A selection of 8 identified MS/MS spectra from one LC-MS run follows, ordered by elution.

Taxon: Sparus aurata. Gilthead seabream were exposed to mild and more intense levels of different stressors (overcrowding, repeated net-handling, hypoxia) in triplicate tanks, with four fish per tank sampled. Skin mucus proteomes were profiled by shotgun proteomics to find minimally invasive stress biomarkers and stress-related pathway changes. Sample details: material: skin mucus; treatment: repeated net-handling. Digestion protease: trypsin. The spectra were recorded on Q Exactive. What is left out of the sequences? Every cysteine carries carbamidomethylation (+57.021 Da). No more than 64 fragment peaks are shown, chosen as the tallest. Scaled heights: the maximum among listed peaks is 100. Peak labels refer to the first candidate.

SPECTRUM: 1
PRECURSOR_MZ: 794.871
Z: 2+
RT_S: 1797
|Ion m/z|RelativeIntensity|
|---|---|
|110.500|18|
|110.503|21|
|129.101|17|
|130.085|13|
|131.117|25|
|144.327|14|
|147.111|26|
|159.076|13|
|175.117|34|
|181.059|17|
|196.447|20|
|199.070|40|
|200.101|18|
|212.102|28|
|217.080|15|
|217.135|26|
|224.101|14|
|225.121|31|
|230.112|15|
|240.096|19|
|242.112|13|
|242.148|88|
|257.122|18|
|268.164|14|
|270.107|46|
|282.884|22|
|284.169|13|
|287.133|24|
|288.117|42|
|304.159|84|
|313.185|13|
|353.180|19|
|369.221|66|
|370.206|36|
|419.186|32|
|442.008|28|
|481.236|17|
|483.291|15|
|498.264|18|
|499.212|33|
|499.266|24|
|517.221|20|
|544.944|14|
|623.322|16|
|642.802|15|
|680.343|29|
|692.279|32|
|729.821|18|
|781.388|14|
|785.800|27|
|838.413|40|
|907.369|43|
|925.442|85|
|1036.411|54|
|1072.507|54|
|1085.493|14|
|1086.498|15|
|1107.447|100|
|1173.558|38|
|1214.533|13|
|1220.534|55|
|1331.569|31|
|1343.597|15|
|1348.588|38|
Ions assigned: 147.111 -> y1 +K; 284.169 -> y2 +H; 623.322 -> y5 +PNQ; 680.343 -> y6 +G; 781.388 -> y7 +T; 838.413 -> y8 +G; 925.442 -> y9 +S; 1072.507 -> y10 +F; 1173.558 -> y11 +T; 217.080 -> b2 +[Acetyl]-SS; 288.117 -> b3 +A; 517.221 -> b5 +QT; 129.101 -> y1-H2O; 130.085 -> y1-NH3; 642.802 -> y12-NH3 2+; 199.070 -> b2-H2O; 270.107 -> b3-H2O; 499.212 -> b5-H2O; 287.133 -> int SAQ
Potential peptides: {"[Acetyl]-SSAQTFSGTGPNQHK": "99%"}
Calculated monoisotopic mass: 1587.7277 Da; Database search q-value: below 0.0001; Species: Sparus aurata

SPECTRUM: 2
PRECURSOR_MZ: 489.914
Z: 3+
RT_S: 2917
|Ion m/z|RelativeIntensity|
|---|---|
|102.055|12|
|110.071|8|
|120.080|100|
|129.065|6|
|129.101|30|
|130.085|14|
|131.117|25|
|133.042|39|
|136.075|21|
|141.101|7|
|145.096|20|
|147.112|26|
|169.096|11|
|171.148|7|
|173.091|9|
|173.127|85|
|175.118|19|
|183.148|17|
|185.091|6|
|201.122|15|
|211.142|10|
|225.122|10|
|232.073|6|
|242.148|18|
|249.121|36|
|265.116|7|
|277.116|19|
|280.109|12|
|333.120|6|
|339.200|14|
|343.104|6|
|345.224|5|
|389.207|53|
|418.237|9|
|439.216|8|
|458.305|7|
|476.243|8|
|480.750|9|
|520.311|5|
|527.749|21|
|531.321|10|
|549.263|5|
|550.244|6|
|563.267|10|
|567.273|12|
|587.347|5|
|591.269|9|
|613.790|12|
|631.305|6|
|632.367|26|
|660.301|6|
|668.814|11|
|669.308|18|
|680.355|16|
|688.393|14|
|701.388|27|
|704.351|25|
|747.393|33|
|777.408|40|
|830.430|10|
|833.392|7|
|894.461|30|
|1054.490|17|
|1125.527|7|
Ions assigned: 147.112 -> y1 +K; 418.237 -> y3 +RD; 531.321 -> y4 +I; 632.367 -> y5 +T; 747.393 -> y6 +D; 894.461 -> y7 +F; 1054.490 -> y8 +C; 527.749 -> y8 2+; 1125.527 -> y9 +A; 563.267 -> y9 2+; 613.790 -> y10 2+ +T; 242.148 -> b2 +IQ; 129.101 -> y1-H2O; 130.085 -> y1-NH3; 439.216 -> y7-NH3 2+; 668.814 -> y11-H2O 2+; 669.308 -> y11-NH3 2+; 225.122 -> b2-NH3; 333.120 -> int TAC; 120.080 -> imm. F; 133.042 -> imm. C(cam)
Potential peptides: {"IQTACFDTIRDK": "99%"}
Calculated monoisotopic mass: 1466.7188 Da; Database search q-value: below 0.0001; Species: Sparus aurata
Probably co-isolated: FENELAVR, charge 2, m/z 489.26; its peaks: 175.118 -> y1; 277.116 -> b2; 345.224 -> y3; 458.305 -> y4; 587.347 -> y5; 701.388 -> y6; 830.430 -> y7

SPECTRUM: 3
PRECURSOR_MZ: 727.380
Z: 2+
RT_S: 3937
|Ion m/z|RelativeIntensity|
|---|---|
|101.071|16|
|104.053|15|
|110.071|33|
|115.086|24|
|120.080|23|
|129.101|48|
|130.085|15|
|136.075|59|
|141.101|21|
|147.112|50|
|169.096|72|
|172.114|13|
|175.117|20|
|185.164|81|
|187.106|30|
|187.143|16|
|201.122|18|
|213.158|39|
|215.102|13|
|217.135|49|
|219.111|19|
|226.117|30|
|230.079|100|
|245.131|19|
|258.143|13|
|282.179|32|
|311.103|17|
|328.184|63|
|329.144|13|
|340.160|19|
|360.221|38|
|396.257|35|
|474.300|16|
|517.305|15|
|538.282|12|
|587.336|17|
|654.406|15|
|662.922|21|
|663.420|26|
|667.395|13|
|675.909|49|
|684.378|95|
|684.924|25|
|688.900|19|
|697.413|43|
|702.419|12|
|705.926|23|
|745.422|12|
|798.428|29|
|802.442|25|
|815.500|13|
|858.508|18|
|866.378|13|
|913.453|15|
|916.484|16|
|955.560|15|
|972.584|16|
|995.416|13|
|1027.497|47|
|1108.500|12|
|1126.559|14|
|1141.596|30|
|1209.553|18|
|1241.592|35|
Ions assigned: 147.112 -> y1 +K; 587.336 -> y5; 798.428 -> y7 +NP; 913.453 -> y8 +D; 1027.497 -> y9 +N; 1126.559 -> y10 +V; 1241.592 -> y11 +D; 213.158 -> b2 +VL; 328.184 -> b3 +D; 129.101 -> y1-H2O; 130.085 -> y1-NH3; 258.143 -> y2-H2O; 185.164 -> a2; 329.144 -> int DVN; 538.282 -> int PPTLE
Potential peptides: {"VLDVNDNPPTLEK": "99%"}
Calculated monoisotopic mass: 1452.7460 Da; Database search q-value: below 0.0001; Species: Sparus aurata

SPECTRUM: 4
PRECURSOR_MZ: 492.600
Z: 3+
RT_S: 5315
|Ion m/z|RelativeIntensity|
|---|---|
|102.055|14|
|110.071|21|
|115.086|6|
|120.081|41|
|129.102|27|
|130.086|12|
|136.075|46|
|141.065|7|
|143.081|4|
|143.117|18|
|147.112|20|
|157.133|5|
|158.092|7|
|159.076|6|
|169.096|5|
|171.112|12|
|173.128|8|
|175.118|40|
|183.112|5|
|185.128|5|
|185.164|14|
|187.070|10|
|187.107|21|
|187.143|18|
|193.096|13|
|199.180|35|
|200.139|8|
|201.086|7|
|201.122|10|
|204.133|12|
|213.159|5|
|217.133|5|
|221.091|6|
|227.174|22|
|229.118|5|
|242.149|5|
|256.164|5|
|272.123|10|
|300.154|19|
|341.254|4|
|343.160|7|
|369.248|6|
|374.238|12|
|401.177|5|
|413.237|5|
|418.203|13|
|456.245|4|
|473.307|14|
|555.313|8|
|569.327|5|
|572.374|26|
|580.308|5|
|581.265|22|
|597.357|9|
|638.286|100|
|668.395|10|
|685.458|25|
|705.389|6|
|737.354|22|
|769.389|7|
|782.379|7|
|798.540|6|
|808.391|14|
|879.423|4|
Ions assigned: 175.118 -> y1 +R; 418.203 -> y3 +QD; 581.265 -> y4 +Y; 638.286 -> y5 +G; 737.354 -> y6 +V; 808.391 -> y7 +A; 879.423 -> y8 +A; 227.174 -> b2 +LL; 597.357 -> b6; 668.395 -> b7 +A; 158.092 -> y1-NH3; 401.177 -> y3-NH3; 199.180 -> a2; 242.149 -> int AAV; 272.123 -> int AEA; 300.154 -> int VAE; 343.160 -> int AEAA; 413.237 -> int LVAE; 102.055 -> imm. E; 136.075 -> imm. Y
Potential peptides: {"LLVAEAAAVGYQDR": "99%"}
Calculated monoisotopic mass: 1474.7780 Da; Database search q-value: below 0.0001; Species: Sparus aurata

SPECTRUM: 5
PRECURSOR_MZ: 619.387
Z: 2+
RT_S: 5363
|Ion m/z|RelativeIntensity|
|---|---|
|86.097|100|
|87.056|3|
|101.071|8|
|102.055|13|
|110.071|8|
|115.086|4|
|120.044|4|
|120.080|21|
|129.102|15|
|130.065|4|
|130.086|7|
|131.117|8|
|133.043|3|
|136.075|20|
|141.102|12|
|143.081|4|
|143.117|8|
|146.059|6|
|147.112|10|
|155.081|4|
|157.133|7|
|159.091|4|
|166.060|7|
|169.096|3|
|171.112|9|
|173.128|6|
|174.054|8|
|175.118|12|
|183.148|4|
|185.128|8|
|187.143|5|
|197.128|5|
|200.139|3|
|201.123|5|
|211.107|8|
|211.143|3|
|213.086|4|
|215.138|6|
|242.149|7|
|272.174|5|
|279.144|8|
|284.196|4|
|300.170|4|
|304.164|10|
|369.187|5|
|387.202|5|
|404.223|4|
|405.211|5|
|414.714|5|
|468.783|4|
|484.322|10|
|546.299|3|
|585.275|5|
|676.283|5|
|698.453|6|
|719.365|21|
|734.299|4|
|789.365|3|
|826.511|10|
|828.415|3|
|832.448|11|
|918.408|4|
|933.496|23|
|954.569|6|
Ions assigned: 175.118 -> y1 +R; 484.322 -> y4 +PVL; 698.453 -> y6 +TL; 826.511 -> y7 +Q; 954.569 -> y8 +Q; 171.112 -> b2 +AV; 284.196 -> b3 +I; 468.783 -> y8-H2O 2+; 143.117 -> a2; 86.097 -> imm. L/I; 101.071 -> imm. Q
Potential peptides: {"AVIQQTLPVLR": "99%"}
Calculated monoisotopic mass: 1236.7554 Da; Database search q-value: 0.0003; Species: Sparus aurata

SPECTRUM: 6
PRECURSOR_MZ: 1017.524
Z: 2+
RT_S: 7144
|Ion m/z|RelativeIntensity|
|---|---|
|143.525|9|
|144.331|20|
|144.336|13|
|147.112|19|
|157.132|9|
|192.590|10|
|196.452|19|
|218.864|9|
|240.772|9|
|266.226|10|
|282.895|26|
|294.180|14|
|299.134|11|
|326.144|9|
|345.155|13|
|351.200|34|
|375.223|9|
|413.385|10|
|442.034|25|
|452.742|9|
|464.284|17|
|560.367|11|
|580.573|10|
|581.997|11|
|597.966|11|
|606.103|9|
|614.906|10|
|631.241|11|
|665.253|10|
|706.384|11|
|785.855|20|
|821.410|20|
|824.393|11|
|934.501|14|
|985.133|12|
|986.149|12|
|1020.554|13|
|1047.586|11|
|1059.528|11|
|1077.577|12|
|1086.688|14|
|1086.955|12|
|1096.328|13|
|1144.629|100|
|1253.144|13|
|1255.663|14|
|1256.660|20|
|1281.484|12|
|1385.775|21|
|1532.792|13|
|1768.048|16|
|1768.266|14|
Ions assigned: 147.112 -> y1 +K; 294.180 -> y2 +F; 351.200 -> y3 +G; 464.284 -> y4 +I; 706.384 -> y6 +NQ; 821.410 -> y7 +D; 934.501 -> y8 +L; 1047.586 -> y9 +L; 1144.629 -> y10 +P; 1385.775 -> y12 +LQ; 1532.792 -> y13 +M[Oxidation]; 1255.663 -> y11-NH3; 326.144 -> b5-H2O; 631.241 -> b8-H2O; 1256.660 -> y11-NH3 iso1
Potential peptides: {"AGGSASAM[Oxidation]LQPLLDNQIGFK": "99%"}
Calculated monoisotopic mass: 2033.0252 Da; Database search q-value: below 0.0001; Species: Sparus aurata

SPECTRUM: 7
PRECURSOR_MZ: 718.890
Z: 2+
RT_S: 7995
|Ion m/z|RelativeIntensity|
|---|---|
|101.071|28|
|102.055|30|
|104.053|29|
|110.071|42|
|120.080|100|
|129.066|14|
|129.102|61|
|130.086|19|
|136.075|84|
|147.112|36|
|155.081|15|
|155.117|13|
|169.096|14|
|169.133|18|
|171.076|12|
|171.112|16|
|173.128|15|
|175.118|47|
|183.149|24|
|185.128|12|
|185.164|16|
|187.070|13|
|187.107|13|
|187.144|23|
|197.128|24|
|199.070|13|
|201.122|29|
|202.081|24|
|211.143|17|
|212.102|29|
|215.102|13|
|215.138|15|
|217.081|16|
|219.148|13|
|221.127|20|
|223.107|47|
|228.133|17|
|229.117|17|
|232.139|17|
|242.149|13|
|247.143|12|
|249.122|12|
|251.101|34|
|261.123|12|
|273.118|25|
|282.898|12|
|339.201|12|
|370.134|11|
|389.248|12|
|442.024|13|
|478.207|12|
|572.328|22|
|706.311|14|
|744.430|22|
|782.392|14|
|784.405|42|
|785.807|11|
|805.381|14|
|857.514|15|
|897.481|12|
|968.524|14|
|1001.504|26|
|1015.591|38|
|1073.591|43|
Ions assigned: 175.118 -> y1 +R; 389.248 -> y3 +TL; 744.430 -> y6 +QNI; 857.514 -> y7 +L; 1073.591 -> y9 +SE; 251.101 -> b2 +SY; 223.107 -> a2; 101.071 -> imm. Q; 102.055 -> imm. E; 136.075 -> imm. Y
Potential peptides: {"SYLSELQNITLR": "99%"}
Calculated monoisotopic mass: 1435.7671 Da; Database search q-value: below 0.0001; Species: Sparus aurata

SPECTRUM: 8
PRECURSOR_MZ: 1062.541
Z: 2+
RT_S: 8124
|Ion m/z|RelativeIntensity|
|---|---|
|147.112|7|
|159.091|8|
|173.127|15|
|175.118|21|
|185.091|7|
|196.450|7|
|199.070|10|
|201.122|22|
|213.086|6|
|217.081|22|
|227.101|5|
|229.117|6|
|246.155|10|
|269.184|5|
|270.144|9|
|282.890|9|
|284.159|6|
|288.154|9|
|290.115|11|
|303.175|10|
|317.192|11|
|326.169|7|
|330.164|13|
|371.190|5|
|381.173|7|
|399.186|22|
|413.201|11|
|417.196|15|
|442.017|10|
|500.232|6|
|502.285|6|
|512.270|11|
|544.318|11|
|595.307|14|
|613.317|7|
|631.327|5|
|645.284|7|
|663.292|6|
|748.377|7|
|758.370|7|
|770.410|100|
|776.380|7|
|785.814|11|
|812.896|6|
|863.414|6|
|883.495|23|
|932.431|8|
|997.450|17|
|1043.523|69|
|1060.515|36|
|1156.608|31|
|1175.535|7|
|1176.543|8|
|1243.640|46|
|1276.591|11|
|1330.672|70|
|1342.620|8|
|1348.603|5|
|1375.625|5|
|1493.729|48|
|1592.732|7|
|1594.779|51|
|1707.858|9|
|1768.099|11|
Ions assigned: 175.118 -> y1 +R; 246.155 -> y2 +A; 317.192 -> y3 +A; 544.318 -> y5 +NI; 770.410 -> y7 +PE; 883.495 -> y8 +L; 1043.523 -> y9 +C; 1156.608 -> y10 +L; 1243.640 -> y11 +S; 1330.672 -> y12 +S; 1493.729 -> y13 +Y; 1594.779 -> y14 +T; 1707.858 -> y15 +L; 201.122 -> b2 +SL; 288.154 -> b3 +S; 417.196 -> b4 +E; 631.327 -> b6 +LT; 270.144 -> b3-H2O; 399.186 -> b4-H2O; 512.270 -> b5-H2O; 613.317 -> b6-H2O; 776.380 -> b7-H2O; 863.414 -> b8-H2O; 173.127 -> a2; 199.070 -> int SE-H2O; 217.081 -> int SE; 227.101 -> int PE; 330.164 -> int LSE
Potential peptides: {"SLSELTYSSLCLPENIAAR": "90%"}
Calculated monoisotopic mass: 2123.0569 Da; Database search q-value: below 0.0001; Species: Sparus aurata